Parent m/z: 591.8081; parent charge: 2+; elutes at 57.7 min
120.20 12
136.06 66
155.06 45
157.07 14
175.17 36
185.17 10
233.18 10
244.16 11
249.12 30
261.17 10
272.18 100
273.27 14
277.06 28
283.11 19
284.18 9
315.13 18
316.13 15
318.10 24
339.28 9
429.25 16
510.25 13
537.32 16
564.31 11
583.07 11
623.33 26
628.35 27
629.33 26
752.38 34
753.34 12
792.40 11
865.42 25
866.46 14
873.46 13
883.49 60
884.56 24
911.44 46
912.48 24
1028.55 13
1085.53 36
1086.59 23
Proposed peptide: PGYLEISTFR
Match probability: 99%
Modifications: none
Monoisotopic mass: 1181.6081 Da
Mass error: -5.4 ppm
Taxon: Homo sapiens
Observed mass: 1181.602 Da
Order not fixed by the main ion series: S7-F9
Identified fragments: 120.20 = F immonium, 136.06 = Y immonium, 155.06 = b2, 157.07 = y1-H2O, 175.17 = y1, 318.10 = b3, 510.25 = y4, 583.07 = prec-H2O 2+, 623.33 = y5, 752.38 = y6, 753.34 = y6 iso1, 865.42 = y7, 866.46 = y7 iso1, 1028.55 = y8, 1085.53 = y9, 1086.59 = y9 iso1

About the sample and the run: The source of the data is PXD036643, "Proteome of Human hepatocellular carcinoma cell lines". The sample derives from Homo sapiens. The sample: run type: fraction series; strain: HCCLM3; material: cultured cells; health: hepatocellular carcinoma; medium: DMEM with 10% fetal bovine serum; extract: whole-cell lysate tryptic peptides, high-pH reversed-phase fractionated; fraction: 5. The proteins underwent trypsin digestion. Mass spectrometer: Q Exactive HF. Fragmentation method: HCD. Fragment tolerance: 0.5 m/z.